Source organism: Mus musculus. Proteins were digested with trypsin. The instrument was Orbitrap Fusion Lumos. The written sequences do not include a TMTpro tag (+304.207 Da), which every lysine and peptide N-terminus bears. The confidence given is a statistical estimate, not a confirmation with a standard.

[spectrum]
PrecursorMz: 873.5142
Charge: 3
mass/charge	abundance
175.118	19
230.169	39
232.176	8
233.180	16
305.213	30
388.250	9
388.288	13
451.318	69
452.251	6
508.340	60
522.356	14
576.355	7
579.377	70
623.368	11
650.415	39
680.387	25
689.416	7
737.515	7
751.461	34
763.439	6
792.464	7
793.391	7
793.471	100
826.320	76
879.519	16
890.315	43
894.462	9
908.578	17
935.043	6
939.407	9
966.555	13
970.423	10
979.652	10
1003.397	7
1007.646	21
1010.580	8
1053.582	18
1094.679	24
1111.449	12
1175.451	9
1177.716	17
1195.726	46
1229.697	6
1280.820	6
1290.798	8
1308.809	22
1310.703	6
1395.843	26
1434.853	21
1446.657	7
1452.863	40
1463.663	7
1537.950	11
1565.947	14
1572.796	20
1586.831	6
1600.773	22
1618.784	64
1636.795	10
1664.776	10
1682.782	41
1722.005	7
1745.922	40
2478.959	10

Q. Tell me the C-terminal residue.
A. Lysine, K.

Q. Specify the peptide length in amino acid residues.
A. A total of 18 residues.

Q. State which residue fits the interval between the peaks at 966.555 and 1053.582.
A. Observed 87.027, residue mass 87.032, matched to serine (S).

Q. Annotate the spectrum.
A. 305.213 whole tag, 451.318 y1, 522.356 y2, 579.377 y3, 650.415 y4, 689.416 b8-H2O²⁺, 737.515 b1, 751.461 y5, 879.519 y6, 908.578 b3, 966.555 y7, 979.652 a4, 1007.646 b4, 1053.582 y8, 1094.679 b5, 1177.716 b6-H2O, 1195.726 b6, 1280.820 a7, 1290.798 b7-H2O, 1308.809 b7, 1395.843 b8, 1434.853 b9-H2O, 1452.863 b9, 1537.950 a10, 1565.947 b10, 1722.005 b12-H2O

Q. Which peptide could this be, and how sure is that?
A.
* KGNVSTISGLSSQTAGAK - 0.99

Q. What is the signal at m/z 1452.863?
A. The ion observed at m/z 1452.863 is b9. It represents the first 9 residues (KGNVSTISG), charge 1+.

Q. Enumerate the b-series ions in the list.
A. b1, b3, b4, b5, b6, b7, b8, b9 and b10.

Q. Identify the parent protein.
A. Neurobeachin (Nbea, Q9EPN1), residues 968 to 985.

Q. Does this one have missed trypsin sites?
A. 1 missed, following K1.